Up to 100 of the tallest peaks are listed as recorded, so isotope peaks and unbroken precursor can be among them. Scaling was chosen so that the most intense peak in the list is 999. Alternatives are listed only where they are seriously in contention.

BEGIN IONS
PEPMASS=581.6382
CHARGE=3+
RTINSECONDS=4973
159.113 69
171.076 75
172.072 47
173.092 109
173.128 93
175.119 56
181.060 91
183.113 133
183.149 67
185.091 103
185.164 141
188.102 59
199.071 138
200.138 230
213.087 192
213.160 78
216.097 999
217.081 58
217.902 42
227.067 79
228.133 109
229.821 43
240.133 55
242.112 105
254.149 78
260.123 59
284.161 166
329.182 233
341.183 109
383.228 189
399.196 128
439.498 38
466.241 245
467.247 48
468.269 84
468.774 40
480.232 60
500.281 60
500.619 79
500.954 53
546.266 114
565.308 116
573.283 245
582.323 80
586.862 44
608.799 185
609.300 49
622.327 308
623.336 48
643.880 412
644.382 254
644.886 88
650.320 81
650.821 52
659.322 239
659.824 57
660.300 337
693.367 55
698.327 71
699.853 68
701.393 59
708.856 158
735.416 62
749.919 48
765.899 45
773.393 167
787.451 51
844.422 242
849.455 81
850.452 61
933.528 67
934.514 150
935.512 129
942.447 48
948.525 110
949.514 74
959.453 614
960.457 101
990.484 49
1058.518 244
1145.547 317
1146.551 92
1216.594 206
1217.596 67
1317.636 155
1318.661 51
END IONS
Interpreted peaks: 175.119 (y(1)), 466.241 (y(4)), 565.308 (y(5)), 622.327 (y(6)), 735.416 (y(7)), 849.455 (y(8)), 948.525 (y(9)), 643.880 (y(12)(2+)), 701.393 (y(13)(2+)), 749.919 (y(14)(2+)), 500.281 (y(14)(3+)), 227.067 (b(2)-H2O), 990.484 (b(9)-H2O), 217.081 (a(2)), 467.247 (y(4) isotope), 500.619 (y(14)(3+) isotope), 500.954 (y(14)(3+) 2nd isotope), 623.336 (y(6) isotope), 644.382 (y(12)(2+) isotope), 644.886 (y(12)(2+) 2nd isotope), 850.452 (y(8) isotope)
Possible identities:
1. EDPDPLKVNLGVGAYR	99%
Modified residues: none
Calculated mass: 1741.8999 Da
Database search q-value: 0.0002
Source protein: Aspartate aminotransferase (Got1, G3GZZ0)
Observed mass: 1741.893 Da
Order taken from the database: E1-D2, P5-K7, G13-Y15

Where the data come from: Origin (species): Cricetulus griseus. The sample: strain: CHO-K1 (monoclonal antibody producing); material: cells; medium: SFM-II; treatment: temperature shift to 31 °C. Proteins were subjected to digestion with trypsin. Mass spectrometer: Orbitrap Eclipse. Fragmentation method: HCD.